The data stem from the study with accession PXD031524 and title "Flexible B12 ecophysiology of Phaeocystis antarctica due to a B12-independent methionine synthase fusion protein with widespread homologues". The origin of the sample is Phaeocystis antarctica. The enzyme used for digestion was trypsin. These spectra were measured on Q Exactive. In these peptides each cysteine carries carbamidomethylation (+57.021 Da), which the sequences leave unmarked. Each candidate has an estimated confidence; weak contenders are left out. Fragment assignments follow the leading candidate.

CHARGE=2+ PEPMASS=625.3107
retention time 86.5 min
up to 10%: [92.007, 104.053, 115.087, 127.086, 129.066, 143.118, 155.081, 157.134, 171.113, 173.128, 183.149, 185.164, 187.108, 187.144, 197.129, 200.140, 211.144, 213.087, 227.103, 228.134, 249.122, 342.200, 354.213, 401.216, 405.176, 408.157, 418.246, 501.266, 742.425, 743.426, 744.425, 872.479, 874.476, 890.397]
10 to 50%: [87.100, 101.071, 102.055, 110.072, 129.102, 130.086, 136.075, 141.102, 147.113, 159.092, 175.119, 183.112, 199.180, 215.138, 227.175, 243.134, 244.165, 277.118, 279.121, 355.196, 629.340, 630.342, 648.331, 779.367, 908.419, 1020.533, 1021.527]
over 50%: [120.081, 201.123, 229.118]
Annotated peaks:
y1 147.113
y2 244.165
y4 501.266
y5 648.331
y6 779.367
y7 908.419
b2 229.118
b3 342.200
y1-H2O 129.102
y1-NH3 130.086
y3-H2O 354.213
y3-NH3 355.196
y7-H2O 890.397
a2 201.123
int(LI-CO) 199.180
int(IE-CO) 215.138
int(LI) 227.175
int(IE) 243.134
int(FE-CO) 249.122
int(FE) 277.118
int(FEQ) 405.176
int(EMF) 408.157
imm Q 101.071
imm E 102.055
imm M 104.053
imm F 120.081
Best candidate: DLIEMFEQPK (prob. 99%)
Mods: none | Molecular formula: C56H88N12O18S | Mass error: +0.7 ppm | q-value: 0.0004 | From protein: Myosin motor domain-containing protein (PANT1444_LOCUS8416, A0A7S0HLT6) | Location: 432-441 | Protein's organism: Phaeocystis antarctica | Neutral mass: 1248.607 Da